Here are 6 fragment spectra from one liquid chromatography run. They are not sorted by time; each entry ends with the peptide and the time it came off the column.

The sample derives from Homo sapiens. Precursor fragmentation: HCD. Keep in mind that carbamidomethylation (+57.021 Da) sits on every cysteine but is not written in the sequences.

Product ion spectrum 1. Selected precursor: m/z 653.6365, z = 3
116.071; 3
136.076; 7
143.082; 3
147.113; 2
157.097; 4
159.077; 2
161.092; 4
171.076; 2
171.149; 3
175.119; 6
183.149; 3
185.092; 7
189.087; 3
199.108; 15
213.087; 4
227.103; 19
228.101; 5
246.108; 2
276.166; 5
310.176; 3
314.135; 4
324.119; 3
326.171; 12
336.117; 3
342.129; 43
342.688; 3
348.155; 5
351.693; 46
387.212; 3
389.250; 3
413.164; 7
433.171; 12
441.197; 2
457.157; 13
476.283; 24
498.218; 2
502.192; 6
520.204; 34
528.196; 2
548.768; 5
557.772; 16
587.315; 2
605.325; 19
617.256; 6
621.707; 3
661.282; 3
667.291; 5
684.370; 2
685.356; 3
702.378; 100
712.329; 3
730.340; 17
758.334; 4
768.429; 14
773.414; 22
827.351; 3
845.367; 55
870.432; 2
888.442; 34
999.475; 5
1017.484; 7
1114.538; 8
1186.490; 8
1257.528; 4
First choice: SPYGDPIDPEDAPESITR, 99%
What each peak is: y1 +R (175.119), y2 +T (276.166), y3 +I (389.250), y4 +S (476.283), y5 +E (605.325), y6 +P (702.378), y6++ (351.693), y7 +A (773.414), y7++ (387.212), y8 +D (888.442), y9 +E (1017.484), y10 +P (1114.538), y10++ (557.772), b2 +SP (185.092), b3 +Y (348.155), b5 +GD (520.204), b6 +P (617.256), b7 +I (730.340), b8 +D (845.367), b11 +PED (1186.490), b12 +A (1257.528), y5-H2O (587.315), y6-H2O (684.370), y6-NH3 (685.356), y6-H2O++ (342.688), y8-H2O (870.432), y9-H2O (999.475), y10-H2O++ (548.768), b5-H2O (502.192), b7-H2O (712.329), b8-H2O (827.351), a2 (157.097), internal PE-CO (199.108), internal DP (213.087), internal PE (227.103), internal PES (314.135), internal DPE-H2O (324.119), internal DPI (326.171), internal YGD (336.117), internal DPE (342.129), internal PEDA (413.164), internal PYGD (433.171), internal DPID (441.197), internal DPED (457.157), internal PIDPED (667.291), Y immonium (136.076)
RT: 41.8 min

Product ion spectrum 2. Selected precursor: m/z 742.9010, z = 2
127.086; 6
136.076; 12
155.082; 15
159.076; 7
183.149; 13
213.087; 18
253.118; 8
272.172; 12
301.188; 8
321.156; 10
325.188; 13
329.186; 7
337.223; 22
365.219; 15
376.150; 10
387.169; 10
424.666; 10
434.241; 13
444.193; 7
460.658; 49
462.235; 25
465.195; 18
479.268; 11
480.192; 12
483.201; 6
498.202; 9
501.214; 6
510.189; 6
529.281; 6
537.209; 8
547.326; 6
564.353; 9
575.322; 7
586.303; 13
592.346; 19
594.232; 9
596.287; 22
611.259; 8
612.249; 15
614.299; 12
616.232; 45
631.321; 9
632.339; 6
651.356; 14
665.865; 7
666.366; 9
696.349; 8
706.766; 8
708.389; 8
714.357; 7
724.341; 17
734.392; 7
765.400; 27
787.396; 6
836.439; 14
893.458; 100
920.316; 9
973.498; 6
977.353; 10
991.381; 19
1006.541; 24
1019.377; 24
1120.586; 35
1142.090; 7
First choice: PGPINIGAGGPPQGPR, 99%
What each peak is: y2 +PR (272.172), y6 (651.356), y8 +GG (765.400), y9 +A (836.439), y10 +G (893.458), y11 +I (1006.541), y12 +N (1120.586), y14++ +PI (665.865), b2 +PG (155.082), b4 +PI (365.219), b6 +NI (592.346), b5-NH3 (462.235), b6-NH3 (575.322), b7-NH3 (632.339), a2 (127.086), a4 (337.223), a6 (564.353), p-NH3++ (734.392), internal PIN (325.188), y14++ isotope (666.366)
RT: 43.5 min

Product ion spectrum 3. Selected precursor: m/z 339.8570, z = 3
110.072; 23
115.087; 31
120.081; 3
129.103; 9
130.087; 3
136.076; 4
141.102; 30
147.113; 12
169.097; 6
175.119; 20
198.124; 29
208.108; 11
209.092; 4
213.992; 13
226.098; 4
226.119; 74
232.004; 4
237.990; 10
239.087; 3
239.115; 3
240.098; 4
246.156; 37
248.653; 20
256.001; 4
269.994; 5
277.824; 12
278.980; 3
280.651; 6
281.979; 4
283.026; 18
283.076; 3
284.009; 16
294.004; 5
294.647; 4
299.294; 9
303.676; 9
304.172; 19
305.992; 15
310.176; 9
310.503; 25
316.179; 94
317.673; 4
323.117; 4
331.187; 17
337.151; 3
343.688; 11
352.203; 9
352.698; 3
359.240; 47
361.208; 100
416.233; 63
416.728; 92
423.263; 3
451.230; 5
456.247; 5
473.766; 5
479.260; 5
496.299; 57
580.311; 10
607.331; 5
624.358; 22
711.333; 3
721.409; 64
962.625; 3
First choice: APQPQHLAR, 99%
What each peak is: y1 +R (175.119), y2 +A (246.156), y3 +L (359.240), y4 +H (496.299), y4++ (248.653), y5 +Q (624.358), y6 +P (721.409), y6++ (361.208), y8++ +PQ (473.766), y8+++ (316.179), b2 +AP (169.097), y5-NH3 (607.331), y5-NH3++ (304.172), y6-NH3++ (352.698), y7-NH3++ (416.728), a2 (141.102), internal PQ-CO (198.124), internal PQ (226.119), internal PQPQ (451.230), H immonium (110.072)
RT: 25.1 min

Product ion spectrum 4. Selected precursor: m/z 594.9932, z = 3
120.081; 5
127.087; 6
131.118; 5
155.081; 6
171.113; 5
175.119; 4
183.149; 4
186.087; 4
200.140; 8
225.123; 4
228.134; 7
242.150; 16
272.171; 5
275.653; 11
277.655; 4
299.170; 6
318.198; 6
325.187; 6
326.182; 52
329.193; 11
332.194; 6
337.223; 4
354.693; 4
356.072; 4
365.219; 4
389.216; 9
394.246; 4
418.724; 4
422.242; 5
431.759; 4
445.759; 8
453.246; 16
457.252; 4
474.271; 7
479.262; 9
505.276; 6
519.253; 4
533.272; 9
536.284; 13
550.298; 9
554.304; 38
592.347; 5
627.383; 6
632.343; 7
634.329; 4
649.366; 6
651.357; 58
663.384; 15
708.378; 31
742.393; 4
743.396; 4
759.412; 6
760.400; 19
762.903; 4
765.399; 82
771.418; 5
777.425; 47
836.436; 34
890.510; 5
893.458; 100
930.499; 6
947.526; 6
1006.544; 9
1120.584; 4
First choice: IQGPGPINIGAGGPPQGPR, 99%
What each peak is: y1 +R (175.119), y2 +P (272.171), y3 +G (329.193), y4 +Q (457.252), y5 +P (554.304), y5++ (277.655), y6 +P (651.357), y6++ (326.182), y7 +G (708.378), y7++ (354.693), y8 +G (765.399), y9 +A (836.436), y9++ (418.724), y10 +G (893.458), y11 +I (1006.544), y12 +N (1120.584), y17++ (771.418), b2 +IQ (242.150), b3 +G (299.170), b5 +PG (453.246), b6 +P (550.298), b7 +I (663.384), b8 +N (777.425), b9 +I (890.510), b10 +G (947.526), y6-NH3 (634.329), y17-NH3++ (762.903), b2-NH3 (225.123), b6-NH3 (533.272), b8-H2O (759.412), b8-NH3 (760.400), b10-NH3 (930.499), internal GP-CO (127.087), internal GP (155.081), internal IG (171.113), internal QG (186.087), internal IN-CO (200.140), internal IN (228.134), internal PIN (325.187), internal PGPI (365.219), internal PGPIN (479.262), internal PGPINI (592.347)
RT: 40.2 min

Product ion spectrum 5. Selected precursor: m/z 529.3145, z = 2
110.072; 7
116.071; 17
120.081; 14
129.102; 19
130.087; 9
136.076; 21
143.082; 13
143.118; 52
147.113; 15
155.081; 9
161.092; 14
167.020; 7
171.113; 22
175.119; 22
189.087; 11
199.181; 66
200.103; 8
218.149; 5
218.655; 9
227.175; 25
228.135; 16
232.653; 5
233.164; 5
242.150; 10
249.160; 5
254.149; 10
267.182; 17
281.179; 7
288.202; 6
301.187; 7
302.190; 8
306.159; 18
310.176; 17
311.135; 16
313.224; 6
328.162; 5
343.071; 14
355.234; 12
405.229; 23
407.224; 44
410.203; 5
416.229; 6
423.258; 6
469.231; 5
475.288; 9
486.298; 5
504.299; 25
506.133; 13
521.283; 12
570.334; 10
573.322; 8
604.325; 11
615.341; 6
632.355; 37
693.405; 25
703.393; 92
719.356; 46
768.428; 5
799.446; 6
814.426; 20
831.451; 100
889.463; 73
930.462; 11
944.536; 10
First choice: LLQAQVVMR, 99%
What each peak is: y1 +R (175.119), y2 +M (306.159), y3 +V (405.229), y4 +V (504.299), y5 +Q (632.355), y6 +A (703.393), y7 +Q (831.451), y7++ (416.229), y8 +L (944.536), b2 +LL (227.175), b3 +Q (355.234), y7-NH3 (814.426), a2 (199.181), internal QAQ (328.162)
RT: 38.6 min

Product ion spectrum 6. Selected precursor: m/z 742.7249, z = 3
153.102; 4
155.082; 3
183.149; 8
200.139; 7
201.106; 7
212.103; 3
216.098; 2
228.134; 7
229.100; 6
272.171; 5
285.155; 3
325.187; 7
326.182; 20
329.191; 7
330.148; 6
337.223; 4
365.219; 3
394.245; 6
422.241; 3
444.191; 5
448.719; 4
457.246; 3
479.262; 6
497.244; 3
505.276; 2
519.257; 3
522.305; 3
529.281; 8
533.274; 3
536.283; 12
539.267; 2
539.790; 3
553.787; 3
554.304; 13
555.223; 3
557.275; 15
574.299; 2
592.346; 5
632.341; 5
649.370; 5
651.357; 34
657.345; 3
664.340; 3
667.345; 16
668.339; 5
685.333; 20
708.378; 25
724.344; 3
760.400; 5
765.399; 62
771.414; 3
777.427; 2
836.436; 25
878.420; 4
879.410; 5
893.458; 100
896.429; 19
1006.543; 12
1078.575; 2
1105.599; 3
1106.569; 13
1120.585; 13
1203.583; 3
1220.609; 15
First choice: PMTGGIQGPGPINIGAGGPPQGPR, 90%
What each peak is: y2 +PR (272.171), y3 +G (329.191), y5 +PQ (554.304), y6 +P (651.357), y6++ (326.182), y7 +G (708.378), y8 +G (765.399), y9 +A (836.436), y10 +G (893.458), y11 +I (1006.543), y12 +N (1120.585), y17++ (771.414), b2 +PM (229.100), b3 +T (330.148), b5 +GG (444.191), b6 +I (557.275), b7 +Q (685.333), b10 +GPG (896.429), b12 +PI (1106.569), b13 +N (1220.609), y14-NH3++ (657.345), b6-H2O (539.267), b8-H2O (724.344), b10-H2O (878.420), b10-NH3 (879.410), b13-NH3 (1203.583), a2 (201.106), a6 (529.281), a12 (1078.575), internal GP (155.082), internal IN-CO (200.139), internal GPG (212.103), internal TGG (216.098), internal IN (228.134), internal NIG (285.155), internal PIN (325.187), internal PGPI (365.219), internal PGPIN (479.262), internal PGPINI (592.346)
RT: 42.8 min